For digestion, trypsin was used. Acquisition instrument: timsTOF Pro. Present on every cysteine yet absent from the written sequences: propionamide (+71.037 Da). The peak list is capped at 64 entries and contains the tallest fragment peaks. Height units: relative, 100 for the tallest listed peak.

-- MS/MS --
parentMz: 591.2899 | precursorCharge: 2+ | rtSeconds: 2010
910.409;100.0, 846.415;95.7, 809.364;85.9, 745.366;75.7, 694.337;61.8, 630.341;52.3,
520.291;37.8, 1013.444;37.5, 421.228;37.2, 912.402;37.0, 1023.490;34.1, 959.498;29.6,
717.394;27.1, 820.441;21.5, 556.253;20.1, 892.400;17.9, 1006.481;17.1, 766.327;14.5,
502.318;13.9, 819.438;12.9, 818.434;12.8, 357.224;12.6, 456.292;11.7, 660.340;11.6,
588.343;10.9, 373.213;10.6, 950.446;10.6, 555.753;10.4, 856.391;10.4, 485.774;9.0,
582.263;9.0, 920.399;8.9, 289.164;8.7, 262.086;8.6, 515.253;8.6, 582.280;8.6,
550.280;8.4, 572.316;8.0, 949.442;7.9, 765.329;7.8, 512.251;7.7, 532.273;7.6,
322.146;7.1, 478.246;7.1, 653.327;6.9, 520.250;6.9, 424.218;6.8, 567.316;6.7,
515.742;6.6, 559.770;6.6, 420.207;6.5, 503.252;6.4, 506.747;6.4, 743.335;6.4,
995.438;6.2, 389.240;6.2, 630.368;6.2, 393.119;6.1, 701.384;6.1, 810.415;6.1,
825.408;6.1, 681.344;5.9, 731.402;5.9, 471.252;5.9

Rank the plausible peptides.
* GTLTDCVVM[+15.9949]R, 0.99

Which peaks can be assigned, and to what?
357.224 [y3-CH4SO+], 373.213 [b4+], 421.228 [y3+], 456.292 [y4-CH4SO+], 503.252 [y8-H2O++], 512.251 [y8++], 520.291 [y4+], 582.280 [prec-H2O++], 630.341 [y5-CH4SO+], 694.337 [y5+], 743.335 [b7-H2O+], 745.366 [y6-CH4SO+], 809.364 [y6+], 846.415 [y7-CH4SO+], 892.400 [y7-H2O+], 910.409 [y7+], 959.498 [y8-CH4SO+], 1023.490 [y8+]

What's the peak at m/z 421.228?
m/z: 421.228 | Ion: y3+ | Description: the last 3 residues (VMR), charge 1+

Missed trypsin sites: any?
No site was missed.